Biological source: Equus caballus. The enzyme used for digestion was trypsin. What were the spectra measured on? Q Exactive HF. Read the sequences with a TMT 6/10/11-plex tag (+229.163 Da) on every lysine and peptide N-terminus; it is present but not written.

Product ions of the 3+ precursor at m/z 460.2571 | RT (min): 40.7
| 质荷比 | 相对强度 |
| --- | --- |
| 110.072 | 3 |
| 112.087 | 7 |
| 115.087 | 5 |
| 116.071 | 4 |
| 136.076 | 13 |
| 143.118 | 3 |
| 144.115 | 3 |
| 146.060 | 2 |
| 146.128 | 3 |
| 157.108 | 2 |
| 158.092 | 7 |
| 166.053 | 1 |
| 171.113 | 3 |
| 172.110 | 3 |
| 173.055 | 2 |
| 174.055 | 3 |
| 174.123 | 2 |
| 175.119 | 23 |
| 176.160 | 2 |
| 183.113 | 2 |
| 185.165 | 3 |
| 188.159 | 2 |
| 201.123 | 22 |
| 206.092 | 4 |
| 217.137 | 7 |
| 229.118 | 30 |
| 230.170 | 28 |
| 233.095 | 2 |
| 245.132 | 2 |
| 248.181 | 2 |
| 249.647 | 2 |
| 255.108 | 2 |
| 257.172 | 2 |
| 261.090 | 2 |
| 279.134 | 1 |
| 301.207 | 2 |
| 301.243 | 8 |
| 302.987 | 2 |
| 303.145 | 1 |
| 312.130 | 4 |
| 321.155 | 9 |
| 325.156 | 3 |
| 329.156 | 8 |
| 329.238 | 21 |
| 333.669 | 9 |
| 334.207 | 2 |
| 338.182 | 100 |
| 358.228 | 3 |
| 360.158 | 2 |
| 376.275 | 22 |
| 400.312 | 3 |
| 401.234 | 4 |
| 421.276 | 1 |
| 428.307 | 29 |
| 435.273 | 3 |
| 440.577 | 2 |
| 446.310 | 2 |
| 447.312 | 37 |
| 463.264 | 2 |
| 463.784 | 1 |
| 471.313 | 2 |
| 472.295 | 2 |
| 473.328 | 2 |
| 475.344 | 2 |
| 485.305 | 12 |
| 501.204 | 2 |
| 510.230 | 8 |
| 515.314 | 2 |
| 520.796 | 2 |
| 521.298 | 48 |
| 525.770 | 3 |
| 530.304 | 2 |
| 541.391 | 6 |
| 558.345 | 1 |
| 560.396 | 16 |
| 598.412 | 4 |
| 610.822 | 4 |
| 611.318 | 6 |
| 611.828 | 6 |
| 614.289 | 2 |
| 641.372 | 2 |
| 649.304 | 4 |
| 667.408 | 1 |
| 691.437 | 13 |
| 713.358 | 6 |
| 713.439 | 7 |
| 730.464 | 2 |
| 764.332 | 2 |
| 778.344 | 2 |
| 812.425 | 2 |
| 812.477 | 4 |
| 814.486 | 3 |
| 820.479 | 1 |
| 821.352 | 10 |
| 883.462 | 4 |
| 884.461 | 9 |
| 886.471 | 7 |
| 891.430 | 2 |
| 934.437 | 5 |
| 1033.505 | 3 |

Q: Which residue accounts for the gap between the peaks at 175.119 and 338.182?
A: A gap of 163.063 fits tyrosine (Y), residue mass 163.063.

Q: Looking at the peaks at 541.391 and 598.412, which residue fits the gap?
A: Peak-to-peak difference 57.021; matches glycine (G), residue mass 57.021.

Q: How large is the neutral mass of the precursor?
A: That works out to 1377.749 Da: (m/z − 1.00728) × 3.

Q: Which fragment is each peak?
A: 112.087: immonium R-17, 136.076: immonium Y, 143.118: int. LG-28, 157.108: y1-18, 158.092: y1-17, 171.113: int. LG, 173.055: int. GD, 175.119: y1, 230.170: intact tag, 301.243: a1, 321.155: y2-17, 325.156: y5-17^2, 329.156: int. GDR, 329.238: b1, 333.669: y5^2, 338.182: y2, 400.312: a2, 428.307: b2, 435.273: b6^2, 463.784: b7^2, 510.230: y4, 521.298: b8^2, 525.770: y9^2, 541.391: b3, 598.412: b4, 649.304: y5-17, 713.439: b5, 764.332: y6-17, 821.352: y7-17, 934.437: y8-17, 1033.505: y9-17

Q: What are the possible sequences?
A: VVLGDRGDYR, 0.99

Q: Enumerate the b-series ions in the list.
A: b1, b2, b3, b4, b5, b6, b7 and b8.

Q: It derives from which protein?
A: Myosin-binding protein C, fast-type (MYBPC2, A0A3Q2KR66), residues 195 to 204.